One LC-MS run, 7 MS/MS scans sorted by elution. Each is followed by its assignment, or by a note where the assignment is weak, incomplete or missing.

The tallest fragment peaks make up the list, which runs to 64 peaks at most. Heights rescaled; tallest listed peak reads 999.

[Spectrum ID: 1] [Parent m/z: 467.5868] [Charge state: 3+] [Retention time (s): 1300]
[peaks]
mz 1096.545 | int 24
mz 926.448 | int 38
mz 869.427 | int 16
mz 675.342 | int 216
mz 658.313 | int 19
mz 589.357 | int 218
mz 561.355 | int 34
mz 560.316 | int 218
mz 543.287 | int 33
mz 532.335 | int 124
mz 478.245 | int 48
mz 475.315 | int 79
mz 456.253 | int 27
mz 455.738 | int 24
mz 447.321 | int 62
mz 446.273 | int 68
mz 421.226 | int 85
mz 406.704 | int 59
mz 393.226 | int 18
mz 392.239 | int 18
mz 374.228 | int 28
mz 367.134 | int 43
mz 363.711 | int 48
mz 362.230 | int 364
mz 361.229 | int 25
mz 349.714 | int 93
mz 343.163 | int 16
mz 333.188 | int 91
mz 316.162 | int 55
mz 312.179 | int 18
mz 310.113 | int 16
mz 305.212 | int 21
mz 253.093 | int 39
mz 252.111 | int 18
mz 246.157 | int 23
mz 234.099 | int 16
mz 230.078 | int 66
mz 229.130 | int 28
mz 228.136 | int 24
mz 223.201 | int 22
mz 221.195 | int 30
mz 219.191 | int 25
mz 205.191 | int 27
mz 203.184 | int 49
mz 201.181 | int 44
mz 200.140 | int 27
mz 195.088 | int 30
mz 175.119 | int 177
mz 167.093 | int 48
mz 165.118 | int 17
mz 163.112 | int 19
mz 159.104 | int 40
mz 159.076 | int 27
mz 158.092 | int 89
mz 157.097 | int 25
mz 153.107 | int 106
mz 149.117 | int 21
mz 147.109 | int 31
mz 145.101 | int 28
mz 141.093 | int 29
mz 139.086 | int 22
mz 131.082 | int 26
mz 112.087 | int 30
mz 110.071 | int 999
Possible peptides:
#1 [+304.2054]-GIGGHDNISAR, very strong
Ions assigned:
110.071,immonium H
112.087,immonium R-NH3
131.082,SA-CO internal
158.092,y1-NH3
159.076,SA internal
167.093,GH-CO internal
175.119,y1
195.088,GH internal
200.140,NI-CO internal
228.136,NI internal
229.130,y2-NH3
230.078,DN internal
246.157,y2
252.111,GGH internal
253.093,HD internal
305.212,tag ion
310.113,GHD internal
316.162,y3-NH3
333.188,y3
343.163,DNI internal
362.230,b1
363.711,b5++
367.134,HDN internal
406.704,y7++
421.226,b6++
446.273,y4
447.321,a2
475.315,b2
478.245,b7++
532.335,b3
543.287,y5-NH3
560.316,y5
589.357,b4
658.313,y6-NH3
675.342,y6
869.427,y8
926.448,y9

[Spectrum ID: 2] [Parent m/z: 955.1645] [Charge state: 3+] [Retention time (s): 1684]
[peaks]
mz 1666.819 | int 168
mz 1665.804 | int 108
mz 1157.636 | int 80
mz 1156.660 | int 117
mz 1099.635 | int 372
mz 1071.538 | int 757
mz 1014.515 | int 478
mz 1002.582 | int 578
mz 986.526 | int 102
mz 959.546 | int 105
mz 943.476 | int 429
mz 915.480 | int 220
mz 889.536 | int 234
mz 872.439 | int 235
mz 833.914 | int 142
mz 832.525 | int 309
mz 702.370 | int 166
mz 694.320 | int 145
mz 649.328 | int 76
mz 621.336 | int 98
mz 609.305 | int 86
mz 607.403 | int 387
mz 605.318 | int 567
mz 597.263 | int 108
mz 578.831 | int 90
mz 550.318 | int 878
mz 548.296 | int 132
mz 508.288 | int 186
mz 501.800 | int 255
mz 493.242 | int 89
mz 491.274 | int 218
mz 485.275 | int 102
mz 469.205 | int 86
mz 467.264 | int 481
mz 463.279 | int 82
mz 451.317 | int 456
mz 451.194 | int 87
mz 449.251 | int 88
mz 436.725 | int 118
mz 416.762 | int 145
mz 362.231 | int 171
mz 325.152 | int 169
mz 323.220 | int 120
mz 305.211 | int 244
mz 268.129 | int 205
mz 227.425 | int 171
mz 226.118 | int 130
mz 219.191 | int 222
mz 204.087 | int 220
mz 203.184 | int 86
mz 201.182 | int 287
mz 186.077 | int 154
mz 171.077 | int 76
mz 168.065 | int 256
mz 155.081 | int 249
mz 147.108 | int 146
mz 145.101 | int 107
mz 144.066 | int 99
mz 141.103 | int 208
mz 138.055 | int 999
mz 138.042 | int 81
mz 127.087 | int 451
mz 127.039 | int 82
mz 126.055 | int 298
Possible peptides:
#1 [+304.2054]-GEGGPP[+15.9949]GAAGPP[+15.9949]GGSGPAGPP[+15.9949]GPQGVK[+304.2054], moderate
Ions assigned:
127.087,GP-CO internal
155.081,GP internal
171.077,P[+15.9949]G internal
226.118,PQ internal
268.129,GPP[+15.9949] internal
305.211,tag ion
325.152,GGPP[+15.9949] internal
362.231,b1
416.762,y5++
451.317,y1
463.279,a2
469.205,PP[+15.9949]GGSG internal
491.274,b2
493.242,PP[+15.9949]GPQ internal
501.800,y7++
548.296,b3
550.318,y8++
578.831,y9++
605.318,b4
607.403,y3
702.370,b5
832.525,y5
872.439,b7
889.536,y6
915.480,a8
943.476,b8
1002.582,y7
1014.515,b9
1071.538,b10
1099.635,y8
1156.660,y9

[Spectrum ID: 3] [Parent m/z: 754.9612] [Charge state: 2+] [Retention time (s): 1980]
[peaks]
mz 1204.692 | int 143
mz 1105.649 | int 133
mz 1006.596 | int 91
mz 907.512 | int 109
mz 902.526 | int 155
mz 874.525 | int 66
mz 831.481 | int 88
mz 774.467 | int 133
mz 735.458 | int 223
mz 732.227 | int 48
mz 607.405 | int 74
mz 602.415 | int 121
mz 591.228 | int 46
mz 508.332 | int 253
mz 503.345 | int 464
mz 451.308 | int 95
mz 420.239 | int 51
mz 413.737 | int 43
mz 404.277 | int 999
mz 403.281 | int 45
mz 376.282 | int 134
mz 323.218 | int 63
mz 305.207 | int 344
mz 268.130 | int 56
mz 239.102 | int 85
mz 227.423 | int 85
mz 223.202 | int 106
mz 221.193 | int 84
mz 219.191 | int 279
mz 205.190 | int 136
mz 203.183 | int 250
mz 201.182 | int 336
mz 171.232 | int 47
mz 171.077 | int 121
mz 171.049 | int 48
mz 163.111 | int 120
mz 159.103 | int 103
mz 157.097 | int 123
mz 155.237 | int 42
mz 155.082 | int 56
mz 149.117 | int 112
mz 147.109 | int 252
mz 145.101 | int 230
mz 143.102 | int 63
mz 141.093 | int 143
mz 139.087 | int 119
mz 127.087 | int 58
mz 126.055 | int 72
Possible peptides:
#1 [+304.2054]-VVVGDGAVGK[+304.2054], very strong
Ions assigned:
157.097,VG internal
376.282,a1
404.277,b1
451.308,y1
503.345,b2
508.332,y2
602.415,b3
607.405,y3
735.458,y5
774.467,b5
831.481,b6
874.525,a7
902.526,b7
907.512,y7
1006.596,y8
1105.649,y9

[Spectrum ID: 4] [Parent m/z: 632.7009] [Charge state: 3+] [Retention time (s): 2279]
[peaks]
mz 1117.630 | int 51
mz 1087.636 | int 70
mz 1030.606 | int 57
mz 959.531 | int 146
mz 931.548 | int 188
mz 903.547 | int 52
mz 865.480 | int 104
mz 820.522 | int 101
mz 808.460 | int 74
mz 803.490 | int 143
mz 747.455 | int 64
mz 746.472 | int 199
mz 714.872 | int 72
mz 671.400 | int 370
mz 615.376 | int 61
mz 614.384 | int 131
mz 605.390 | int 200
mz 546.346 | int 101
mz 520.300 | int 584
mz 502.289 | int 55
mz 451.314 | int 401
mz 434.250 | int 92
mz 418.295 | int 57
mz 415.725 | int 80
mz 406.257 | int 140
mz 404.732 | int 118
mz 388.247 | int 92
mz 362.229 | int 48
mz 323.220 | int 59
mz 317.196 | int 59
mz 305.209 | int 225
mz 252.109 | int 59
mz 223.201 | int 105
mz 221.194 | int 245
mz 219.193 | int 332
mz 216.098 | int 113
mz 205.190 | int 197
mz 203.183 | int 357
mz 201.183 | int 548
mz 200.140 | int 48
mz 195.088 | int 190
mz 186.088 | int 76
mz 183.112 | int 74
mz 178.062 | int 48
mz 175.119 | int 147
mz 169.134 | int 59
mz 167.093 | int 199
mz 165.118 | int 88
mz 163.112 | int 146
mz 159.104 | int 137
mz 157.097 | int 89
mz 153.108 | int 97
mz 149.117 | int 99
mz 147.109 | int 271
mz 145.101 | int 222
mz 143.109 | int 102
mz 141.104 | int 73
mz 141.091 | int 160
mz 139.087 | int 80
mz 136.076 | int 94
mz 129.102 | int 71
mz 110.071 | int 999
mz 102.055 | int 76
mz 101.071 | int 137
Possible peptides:
#1 [+304.2054]-TNILGQVGHGYK[+304.2054] as its M+1 isotope, very strong
Ions assigned:
101.071,immonium Q
110.071,immonium H
129.102,VG-CO internal
136.076,immonium Y
157.097,VG internal
167.093,GH-CO internal
186.088,GQ internal
195.088,GH internal
252.109,GHG internal
305.209,tag ion
404.732,y4++
406.257,b1
451.314,y1
502.289,b2-H2O
520.300,b2
605.390,a3
614.384,y2
615.376,b3-H2O
671.400,y3
746.472,b4
803.490,b5
808.460,y4
865.480,y5
903.547,a6
931.548,b6
1030.606,b7
1087.636,b8

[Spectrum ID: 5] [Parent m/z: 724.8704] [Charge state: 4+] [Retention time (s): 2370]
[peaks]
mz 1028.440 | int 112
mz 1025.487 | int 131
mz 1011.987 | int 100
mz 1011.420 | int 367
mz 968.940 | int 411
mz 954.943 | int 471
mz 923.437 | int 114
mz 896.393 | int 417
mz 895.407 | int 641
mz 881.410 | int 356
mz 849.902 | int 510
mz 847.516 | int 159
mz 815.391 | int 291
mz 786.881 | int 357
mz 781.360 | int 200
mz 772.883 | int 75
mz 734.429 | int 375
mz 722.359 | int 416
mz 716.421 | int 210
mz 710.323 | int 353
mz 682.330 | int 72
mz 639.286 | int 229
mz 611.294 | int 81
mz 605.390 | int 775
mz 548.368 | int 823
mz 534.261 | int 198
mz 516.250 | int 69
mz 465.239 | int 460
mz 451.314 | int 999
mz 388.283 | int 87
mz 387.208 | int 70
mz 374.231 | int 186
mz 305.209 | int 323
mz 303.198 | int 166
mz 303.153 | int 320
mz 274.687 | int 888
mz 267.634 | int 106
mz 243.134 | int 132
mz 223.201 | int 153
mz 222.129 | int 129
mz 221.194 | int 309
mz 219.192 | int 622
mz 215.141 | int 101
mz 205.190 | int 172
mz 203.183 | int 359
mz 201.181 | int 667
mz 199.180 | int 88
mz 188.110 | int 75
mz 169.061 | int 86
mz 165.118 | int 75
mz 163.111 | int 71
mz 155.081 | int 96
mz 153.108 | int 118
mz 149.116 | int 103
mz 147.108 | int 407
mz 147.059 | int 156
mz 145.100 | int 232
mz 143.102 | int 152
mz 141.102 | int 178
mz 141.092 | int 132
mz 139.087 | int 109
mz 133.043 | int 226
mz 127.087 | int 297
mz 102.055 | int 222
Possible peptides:
#1 [+304.2054]-C[+57.0215]C[+71.0371]AADDK[+304.2054]EGC[+57.0215]FLLEGPK[+304.2054], strong
Ions assigned:
102.055,immonium E
127.087,GP-CO internal
133.043,immonium C(cam)
155.081,GP internal
243.134,LE internal
274.687,y2++
303.198,y3++
305.209,tag ion
451.314,y1
465.239,b1
548.368,y2
605.390,y3
611.294,a2
639.286,b2
682.330,a3
710.323,b3
716.421,y4-H2O
722.359,b7++
734.429,y4
781.360,b4
786.881,b8++
815.391,b9++
847.516,y5
895.407,b10++
896.393,b5
968.940,b11++
1011.420,b6
1025.487,b12++

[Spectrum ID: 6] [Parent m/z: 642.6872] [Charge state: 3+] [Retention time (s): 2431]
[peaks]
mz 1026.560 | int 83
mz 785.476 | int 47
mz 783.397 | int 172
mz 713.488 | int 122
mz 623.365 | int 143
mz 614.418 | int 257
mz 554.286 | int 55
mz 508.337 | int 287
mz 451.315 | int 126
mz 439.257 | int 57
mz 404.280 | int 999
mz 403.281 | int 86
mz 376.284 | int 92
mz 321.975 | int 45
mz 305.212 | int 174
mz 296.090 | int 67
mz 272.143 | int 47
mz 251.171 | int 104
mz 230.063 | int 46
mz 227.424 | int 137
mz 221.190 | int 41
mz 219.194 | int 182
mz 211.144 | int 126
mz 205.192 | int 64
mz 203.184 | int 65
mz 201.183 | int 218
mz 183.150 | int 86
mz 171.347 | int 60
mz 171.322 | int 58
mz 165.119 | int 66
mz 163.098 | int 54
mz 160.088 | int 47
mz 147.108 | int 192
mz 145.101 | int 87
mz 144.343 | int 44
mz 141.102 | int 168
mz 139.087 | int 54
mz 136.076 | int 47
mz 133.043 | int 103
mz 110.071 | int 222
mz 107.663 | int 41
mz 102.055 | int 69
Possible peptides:
#1 [+304.2054]-VPIVEN[+0.9840]SVC[+57.0215]DGK[+304.2054], moderate
#2 [+304.2054]-VPIVENSVC[+57.0215]DGK[+304.2054] as its M+1 isotope, very weak
Ions assigned (first sequence):
102.055,immonium E
133.043,immonium C(cam)
183.150,PI-CO internal
211.144,PI internal
305.212,tag ion
376.284,a1
404.280,b1
439.257,PIVE internal
451.315,y1
508.337,y2
614.418,b3
623.365,y3
713.488,b4
783.397,y4
1026.560,b7-H2O

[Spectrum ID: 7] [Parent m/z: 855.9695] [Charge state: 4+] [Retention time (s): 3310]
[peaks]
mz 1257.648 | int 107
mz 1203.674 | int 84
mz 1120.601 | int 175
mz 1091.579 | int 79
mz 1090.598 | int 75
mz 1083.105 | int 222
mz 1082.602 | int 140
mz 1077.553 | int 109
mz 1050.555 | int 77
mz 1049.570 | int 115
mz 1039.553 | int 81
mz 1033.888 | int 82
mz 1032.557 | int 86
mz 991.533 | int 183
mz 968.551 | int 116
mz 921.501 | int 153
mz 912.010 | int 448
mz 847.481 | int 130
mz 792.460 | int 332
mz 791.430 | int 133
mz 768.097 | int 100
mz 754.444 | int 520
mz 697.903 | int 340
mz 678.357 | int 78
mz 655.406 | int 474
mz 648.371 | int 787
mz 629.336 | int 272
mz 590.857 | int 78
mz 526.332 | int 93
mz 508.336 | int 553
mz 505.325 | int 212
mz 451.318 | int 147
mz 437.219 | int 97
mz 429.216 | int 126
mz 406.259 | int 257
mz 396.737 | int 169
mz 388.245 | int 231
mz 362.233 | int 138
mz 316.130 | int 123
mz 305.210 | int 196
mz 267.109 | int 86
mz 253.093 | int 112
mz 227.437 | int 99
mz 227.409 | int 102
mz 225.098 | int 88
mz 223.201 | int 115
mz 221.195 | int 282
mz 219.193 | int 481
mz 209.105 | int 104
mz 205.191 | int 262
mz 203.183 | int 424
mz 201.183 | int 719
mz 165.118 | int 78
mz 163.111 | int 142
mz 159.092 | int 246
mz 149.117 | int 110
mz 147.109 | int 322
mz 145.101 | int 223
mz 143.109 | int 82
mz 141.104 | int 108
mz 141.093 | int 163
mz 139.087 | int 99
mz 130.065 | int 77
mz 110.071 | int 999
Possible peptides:
#1 [+304.2054]-TVGGK[+304.2054]EDVIWELLN[+0.9840]HAQEHFGK[+304.2054], strong
#2 [+304.2054]-TVGGK[+304.2054]EDVIWELLNHAQEHFGK[+304.2054] as its M+1 isotope, very weak
Ions assigned (first sequence):
110.071,immonium H
159.092,immonium W
225.098,N[+0.9840]H-CO internal
253.093,N[+0.9840]H internal
267.109,EH internal
305.210,tag ion
316.130,WE internal
396.737,y4++
406.259,b1
451.318,y1
505.325,b2
508.336,y2
526.332,b5++
590.857,b6++
629.336,y8++
648.371,b7++
655.406,y3
697.903,b8++
754.444,b9++
791.430,b16+++
792.460,y4
847.481,b10++
912.010,b11++
921.501,y5
968.551,b12++
1049.570,y6
1082.602,b14++
1083.105,b14++ 13C
1120.601,y7
1257.648,y8

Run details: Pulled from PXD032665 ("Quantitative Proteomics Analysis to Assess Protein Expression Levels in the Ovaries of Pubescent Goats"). Sample species: Capra hircus. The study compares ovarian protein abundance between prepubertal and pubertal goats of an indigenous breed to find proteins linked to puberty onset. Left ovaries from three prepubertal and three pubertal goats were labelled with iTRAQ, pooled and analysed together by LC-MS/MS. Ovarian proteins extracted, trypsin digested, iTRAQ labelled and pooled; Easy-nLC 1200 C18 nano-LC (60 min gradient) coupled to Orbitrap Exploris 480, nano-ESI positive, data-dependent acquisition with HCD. Recorded for this sample: strain: Anhui white goat; material: ovary; itraq mix: prepubertal and pubertal ovaries. The proteins underwent trypsin digestion.